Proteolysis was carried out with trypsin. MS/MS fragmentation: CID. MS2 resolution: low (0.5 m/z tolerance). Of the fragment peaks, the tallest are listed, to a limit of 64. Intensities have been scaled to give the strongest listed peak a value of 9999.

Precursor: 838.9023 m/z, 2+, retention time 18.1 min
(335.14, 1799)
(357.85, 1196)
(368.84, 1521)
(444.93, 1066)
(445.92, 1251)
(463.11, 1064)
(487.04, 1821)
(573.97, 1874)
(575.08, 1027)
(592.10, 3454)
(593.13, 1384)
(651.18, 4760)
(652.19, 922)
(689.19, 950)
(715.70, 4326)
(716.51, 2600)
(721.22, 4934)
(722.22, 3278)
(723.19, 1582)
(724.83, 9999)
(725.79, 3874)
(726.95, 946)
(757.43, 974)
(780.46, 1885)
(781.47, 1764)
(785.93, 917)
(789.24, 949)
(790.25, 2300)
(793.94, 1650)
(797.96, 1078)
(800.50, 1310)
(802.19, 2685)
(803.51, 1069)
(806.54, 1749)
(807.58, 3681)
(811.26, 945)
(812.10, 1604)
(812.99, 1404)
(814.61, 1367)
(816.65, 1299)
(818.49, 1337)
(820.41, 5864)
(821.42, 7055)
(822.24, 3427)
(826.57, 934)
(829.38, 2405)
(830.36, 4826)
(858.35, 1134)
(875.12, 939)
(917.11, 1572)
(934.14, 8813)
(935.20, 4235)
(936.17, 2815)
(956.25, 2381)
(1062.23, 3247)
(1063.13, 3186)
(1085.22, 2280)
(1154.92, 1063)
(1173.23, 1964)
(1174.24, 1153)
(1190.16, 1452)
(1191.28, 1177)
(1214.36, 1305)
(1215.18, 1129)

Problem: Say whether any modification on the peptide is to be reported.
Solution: No reportable modification.

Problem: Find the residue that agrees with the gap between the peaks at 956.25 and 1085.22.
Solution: The gap equals 128.97 and corresponds to glutamate (E), which has a residue mass of 129.04.

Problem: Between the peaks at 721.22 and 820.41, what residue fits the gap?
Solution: Observed 99.19, residue mass 99.07, matched to valine (V).

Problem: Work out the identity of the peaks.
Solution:
- 335.14: y3
- 357.85: b3
- 463.11: y4
- 487.04: b4
- 592.10: y5
- 593.13: y5 M+1
- 721.22: y6
- 724.83: y12 2+
- 789.24: y13 2+
- 802.19: y7-H2O
- 820.41: y7
- 934.14: y8
- 935.20: y8 M+1
- 956.25: b8
- 1062.23: y9
- 1085.22: b9
- 1214.36: b10
- 1215.18: b10 M+1

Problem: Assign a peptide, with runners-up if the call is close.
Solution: VEEEQKNVEEQTSK
Probability: 99%
Other contenders: none close

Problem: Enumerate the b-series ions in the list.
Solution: b3, b4, b8, b9 and b10.

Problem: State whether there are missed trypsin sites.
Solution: Missed cleavage count: 1; located after K6.

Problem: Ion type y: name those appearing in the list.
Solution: y3, y4, y5, y6, y7, y8, y9, y12 and y13.